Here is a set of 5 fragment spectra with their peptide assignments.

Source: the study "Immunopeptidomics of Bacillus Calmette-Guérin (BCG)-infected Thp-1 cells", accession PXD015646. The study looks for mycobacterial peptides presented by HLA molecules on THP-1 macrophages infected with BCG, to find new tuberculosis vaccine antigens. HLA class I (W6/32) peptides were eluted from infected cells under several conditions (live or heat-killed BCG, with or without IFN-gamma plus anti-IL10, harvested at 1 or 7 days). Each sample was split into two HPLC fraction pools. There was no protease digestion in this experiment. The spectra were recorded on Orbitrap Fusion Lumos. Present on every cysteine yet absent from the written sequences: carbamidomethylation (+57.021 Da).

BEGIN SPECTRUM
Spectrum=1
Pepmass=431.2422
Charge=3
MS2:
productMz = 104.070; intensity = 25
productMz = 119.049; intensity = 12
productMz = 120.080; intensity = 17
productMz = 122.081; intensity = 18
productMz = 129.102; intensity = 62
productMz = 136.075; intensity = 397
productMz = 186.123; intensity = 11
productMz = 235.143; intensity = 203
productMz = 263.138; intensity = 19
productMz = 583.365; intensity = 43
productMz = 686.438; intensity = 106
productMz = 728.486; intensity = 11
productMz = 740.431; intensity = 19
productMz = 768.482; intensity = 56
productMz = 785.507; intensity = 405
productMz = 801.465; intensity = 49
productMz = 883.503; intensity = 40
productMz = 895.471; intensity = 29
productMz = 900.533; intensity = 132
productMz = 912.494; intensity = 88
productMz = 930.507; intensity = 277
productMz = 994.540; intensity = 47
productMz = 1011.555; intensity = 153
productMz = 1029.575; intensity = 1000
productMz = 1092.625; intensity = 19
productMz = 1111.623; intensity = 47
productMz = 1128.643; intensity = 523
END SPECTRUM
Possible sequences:
1) YVEDGKGIRRV: firm
Matched intensity: 76%
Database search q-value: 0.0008
Annotated peaks: Y immonium = 136.075 | int. GK = 186.123 | a2 = 235.143 | b2 = 263.138 | y5-NH3 = 583.365 | y6 = 728.486 | y7-NH3 = 768.482 | y7 = 785.507 | y8-NH3 = 883.503 | y8 = 900.533 | y9 = 1029.575 | y10-NH3 = 1111.623 | y10 = 1128.643

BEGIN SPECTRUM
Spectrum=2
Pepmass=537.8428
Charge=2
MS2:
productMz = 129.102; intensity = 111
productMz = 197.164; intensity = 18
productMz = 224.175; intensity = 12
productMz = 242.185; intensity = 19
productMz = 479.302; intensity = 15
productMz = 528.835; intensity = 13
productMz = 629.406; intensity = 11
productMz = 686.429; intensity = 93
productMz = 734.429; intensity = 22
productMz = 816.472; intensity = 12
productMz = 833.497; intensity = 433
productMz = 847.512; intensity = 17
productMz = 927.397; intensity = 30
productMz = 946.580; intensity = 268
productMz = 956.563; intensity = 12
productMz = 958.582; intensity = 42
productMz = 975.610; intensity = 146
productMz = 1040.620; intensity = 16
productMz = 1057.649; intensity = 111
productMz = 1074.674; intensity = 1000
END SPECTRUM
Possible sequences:
1) KLFGKRLNV: firm
Matched intensity: 78%
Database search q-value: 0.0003
Annotated peaks: b2-H2O = 224.175 | b2 = 242.185 | b8²⁺ = 479.302 | precursor-H2O²⁺ = 528.835 | y5 = 629.406 | y6 = 686.429 | y7-NH3 = 816.472 | y7 = 833.497 | y8 = 946.580 | precursor = 1074.674

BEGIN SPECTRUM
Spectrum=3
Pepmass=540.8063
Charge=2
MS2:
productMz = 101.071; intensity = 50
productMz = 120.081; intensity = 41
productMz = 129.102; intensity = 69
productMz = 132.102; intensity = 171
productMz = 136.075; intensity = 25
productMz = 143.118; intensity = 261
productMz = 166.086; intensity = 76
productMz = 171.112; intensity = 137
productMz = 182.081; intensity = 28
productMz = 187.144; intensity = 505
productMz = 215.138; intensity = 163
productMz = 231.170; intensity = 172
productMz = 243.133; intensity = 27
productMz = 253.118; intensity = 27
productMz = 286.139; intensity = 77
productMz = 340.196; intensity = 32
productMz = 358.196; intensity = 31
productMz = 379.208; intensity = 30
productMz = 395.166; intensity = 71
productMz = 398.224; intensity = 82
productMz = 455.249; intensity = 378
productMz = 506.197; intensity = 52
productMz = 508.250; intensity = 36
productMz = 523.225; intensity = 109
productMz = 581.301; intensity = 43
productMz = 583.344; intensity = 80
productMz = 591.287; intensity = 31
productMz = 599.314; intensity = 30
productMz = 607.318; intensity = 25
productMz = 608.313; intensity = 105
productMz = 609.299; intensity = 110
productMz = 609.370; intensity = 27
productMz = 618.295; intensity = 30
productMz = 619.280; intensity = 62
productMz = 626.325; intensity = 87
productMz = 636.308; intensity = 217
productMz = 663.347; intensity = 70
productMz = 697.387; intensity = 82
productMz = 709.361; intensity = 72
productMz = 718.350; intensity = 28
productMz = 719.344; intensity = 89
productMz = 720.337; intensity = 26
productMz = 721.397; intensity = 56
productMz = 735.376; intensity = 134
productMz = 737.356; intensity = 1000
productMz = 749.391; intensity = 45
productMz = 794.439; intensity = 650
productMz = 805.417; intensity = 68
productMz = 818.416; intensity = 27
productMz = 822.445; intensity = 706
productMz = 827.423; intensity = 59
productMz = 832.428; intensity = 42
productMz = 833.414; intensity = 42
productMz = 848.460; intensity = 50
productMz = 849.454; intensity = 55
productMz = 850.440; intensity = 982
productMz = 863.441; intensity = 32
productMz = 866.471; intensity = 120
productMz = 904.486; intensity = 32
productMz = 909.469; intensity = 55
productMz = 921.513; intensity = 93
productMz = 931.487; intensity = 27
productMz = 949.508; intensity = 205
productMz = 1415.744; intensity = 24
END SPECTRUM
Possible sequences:
1) TLQEHQIVL: firm
Matched intensity: 59%
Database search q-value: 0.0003
Annotated peaks: Q immonium = 101.071 | y1 = 132.102 | a2 = 187.144 | b2 = 215.138 | y2 = 231.170 | int. HQI = 379.208 | int. QEH = 395.166 | int. LQEH = 508.250 | int. QEHQ = 523.225 | a5 = 581.301 | b5-H2O = 591.287 | b5 = 609.299 | y5 = 609.370 | a6 = 709.361 | b6-H2O = 719.344 | b6 = 737.356 | a7 = 822.445 | b7-H2O = 832.428 | b7-NH3 = 833.414 | y7-H2O = 848.460 | b7 = 850.440 | y7 = 866.471 | a8 = 921.513 | b8 = 949.508

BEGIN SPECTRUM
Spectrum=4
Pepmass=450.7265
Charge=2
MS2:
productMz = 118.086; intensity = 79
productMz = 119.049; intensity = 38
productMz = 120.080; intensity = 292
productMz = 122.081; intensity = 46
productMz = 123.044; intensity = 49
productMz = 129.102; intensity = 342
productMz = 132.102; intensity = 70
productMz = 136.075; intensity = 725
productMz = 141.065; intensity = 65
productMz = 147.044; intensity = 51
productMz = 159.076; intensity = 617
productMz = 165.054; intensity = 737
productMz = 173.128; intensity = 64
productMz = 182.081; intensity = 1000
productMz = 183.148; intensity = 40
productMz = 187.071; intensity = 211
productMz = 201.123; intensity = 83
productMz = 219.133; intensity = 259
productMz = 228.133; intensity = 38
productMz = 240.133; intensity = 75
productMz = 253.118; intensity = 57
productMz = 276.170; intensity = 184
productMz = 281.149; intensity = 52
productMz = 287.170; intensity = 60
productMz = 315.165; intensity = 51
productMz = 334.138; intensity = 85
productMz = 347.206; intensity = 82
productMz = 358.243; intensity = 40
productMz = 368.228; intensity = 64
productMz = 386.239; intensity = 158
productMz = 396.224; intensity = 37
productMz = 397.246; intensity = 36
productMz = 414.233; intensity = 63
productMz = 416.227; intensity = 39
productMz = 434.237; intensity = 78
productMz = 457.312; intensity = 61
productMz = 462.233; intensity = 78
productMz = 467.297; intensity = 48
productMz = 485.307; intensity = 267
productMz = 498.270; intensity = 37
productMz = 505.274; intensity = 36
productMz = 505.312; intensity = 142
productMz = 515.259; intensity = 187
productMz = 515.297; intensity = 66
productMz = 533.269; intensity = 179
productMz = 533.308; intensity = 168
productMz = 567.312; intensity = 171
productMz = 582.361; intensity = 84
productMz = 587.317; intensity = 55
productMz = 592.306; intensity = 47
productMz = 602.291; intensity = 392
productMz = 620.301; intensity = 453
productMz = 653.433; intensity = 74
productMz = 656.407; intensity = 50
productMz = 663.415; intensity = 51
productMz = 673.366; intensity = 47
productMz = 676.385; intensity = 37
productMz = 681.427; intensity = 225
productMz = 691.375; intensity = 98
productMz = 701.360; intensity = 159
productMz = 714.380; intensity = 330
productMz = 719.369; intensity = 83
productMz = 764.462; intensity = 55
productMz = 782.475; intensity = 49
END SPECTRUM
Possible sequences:
1) DAFKASVY: firm
Matched intensity: 59%
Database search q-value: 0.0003
Annotated peaks: F immonium = 120.080 | Y immonium = 136.075 | a2 = 159.076 | y1 = 182.081 | b2 = 187.071 | int. FK = 276.170 | y2 = 281.149 | int. KAS = 287.170 | b3 = 334.138 | int. AFK = 347.206 | int. KASV = 386.239 | a4 = 434.237 | b4 = 462.233 | a5 = 505.274 | b5-H2O = 515.259 | b5 = 533.269 | y5 = 567.312 | a6 = 592.306 | b6-H2O = 602.291 | b6 = 620.301 | a7 = 691.375 | b7-H2O = 701.360 | y6 = 714.380 | b7 = 719.369

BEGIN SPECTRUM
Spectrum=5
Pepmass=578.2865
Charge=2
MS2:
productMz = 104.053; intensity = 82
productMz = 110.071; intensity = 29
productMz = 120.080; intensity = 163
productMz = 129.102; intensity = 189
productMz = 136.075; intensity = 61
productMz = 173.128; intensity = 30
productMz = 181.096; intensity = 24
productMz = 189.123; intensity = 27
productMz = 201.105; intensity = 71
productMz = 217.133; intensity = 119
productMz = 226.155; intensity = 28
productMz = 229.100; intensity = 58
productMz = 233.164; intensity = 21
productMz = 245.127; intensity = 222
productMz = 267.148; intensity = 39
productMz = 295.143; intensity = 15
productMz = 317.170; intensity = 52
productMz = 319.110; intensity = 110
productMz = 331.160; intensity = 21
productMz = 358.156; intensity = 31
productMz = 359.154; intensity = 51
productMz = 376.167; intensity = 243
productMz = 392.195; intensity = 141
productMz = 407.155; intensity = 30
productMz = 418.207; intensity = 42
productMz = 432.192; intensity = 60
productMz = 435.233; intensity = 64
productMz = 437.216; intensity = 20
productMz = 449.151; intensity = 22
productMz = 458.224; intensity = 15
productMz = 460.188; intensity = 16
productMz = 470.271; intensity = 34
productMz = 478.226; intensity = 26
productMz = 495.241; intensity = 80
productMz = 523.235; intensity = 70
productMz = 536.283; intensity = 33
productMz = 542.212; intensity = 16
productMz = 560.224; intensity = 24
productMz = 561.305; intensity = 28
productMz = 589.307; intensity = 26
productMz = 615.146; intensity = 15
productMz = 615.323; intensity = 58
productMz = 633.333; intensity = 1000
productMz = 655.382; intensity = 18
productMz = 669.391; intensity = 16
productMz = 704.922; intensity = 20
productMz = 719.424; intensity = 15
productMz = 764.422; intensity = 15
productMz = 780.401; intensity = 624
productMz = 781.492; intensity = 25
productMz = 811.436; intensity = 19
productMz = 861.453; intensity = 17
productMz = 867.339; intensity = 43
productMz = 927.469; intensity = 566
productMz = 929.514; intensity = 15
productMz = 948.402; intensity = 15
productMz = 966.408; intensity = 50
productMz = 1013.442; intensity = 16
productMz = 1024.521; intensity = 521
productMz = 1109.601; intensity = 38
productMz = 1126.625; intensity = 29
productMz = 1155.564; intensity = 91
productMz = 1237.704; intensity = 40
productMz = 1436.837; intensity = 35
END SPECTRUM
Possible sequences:
1) MPFFPTPRY: firm
Matched intensity: 78%
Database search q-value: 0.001
Annotated peaks: M immonium = 104.053 | F immonium = 120.080 | Y immonium = 136.075 | a2 = 201.105 | int. PF-CO = 217.133 | b2 = 229.100 | int. PF = 245.127 | int. FF-CO = 267.148 | int. FF = 295.143 | y5²⁺ = 317.170 | b3-H2O = 358.156 | b3 = 376.167 | int. PFF = 392.195 | y3-NH3 = 418.207 | y3 = 435.233 | a4 = 495.241 | b4 = 523.235 | y4 = 536.283 | y5-H2O = 615.323 | y5 = 633.333 | y6 = 780.401 | y7 = 927.469 | y8 = 1024.521 | precursor = 1155.564